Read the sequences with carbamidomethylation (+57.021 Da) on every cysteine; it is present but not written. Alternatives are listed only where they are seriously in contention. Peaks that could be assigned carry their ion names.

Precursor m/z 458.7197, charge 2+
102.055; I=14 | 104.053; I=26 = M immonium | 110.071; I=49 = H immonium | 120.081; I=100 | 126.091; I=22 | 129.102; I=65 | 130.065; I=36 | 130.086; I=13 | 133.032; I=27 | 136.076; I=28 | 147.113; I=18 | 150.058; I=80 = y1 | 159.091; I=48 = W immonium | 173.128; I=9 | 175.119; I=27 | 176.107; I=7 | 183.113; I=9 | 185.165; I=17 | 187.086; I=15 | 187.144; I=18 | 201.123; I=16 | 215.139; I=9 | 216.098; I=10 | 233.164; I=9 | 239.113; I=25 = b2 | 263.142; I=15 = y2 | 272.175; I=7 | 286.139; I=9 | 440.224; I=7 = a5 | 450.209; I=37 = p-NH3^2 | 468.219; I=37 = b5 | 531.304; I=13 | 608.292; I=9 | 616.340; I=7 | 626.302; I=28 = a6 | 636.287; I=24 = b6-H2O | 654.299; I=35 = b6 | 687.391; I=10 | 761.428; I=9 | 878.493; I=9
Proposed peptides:
  HTASAWLM (0.98)
Mods: none | Formula: C41H61N11O11S | Monoisotopic mass: 915.4273 Da | Explained intensity: 43% | Backbone bonds with an ion: 4 of 7 | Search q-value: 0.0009 | Protein's organism: Homo sapiens | Cleavage: one end was not made by the enzyme

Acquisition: Species in the dataset: Homo sapiens and Mycobacterium tuberculosis H37Rv. Conditions of this sample: material: exhaled breath condensate; extract: total protein, trypsin digest. Protease used: trypsin. The mass spectrometer used for acquisition was Q Exactive HF-X.